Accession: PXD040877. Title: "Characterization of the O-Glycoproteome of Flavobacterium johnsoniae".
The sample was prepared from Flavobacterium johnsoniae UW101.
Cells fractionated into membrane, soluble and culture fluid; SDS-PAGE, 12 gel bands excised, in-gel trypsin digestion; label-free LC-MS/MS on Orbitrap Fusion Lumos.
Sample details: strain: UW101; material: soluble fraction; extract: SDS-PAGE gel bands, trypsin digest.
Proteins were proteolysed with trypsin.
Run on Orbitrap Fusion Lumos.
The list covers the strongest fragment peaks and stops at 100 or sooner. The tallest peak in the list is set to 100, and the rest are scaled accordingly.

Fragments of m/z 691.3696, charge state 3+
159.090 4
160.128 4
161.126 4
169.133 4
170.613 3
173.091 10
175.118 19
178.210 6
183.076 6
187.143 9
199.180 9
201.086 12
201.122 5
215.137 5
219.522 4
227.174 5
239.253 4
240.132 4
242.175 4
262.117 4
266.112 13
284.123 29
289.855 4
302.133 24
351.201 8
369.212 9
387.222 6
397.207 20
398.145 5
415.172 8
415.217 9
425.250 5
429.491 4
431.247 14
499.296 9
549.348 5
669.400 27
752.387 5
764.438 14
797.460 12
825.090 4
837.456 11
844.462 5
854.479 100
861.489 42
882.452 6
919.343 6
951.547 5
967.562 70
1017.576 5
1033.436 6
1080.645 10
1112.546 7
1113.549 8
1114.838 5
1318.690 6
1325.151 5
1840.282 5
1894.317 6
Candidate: ILYNHLWDGVPSQVFKR (prob. 0.99)
PTMs: none
Molecular formula: C98H146N26O24
Calculated monoisotopic mass: 2071.1003 Da
Explained intensity: 23%
Backbone bonds with an ion: 8 of 16
Precursor neutral mass: 2071.087 Da
Peak assignments: y(7) = 861.489; y(1) = 175.118; y(7)++ = 431.247; y(6) = 764.438; a(2) = 199.180; b(9) isotope = 1113.549; internal YNH = 415.172; b(9) = 1112.546; y(11) = 1318.690; y(9) = 1017.576; y(4) = 549.348; y(7)-NH3 = 844.462; b(2) = 227.174; immonium W = 159.090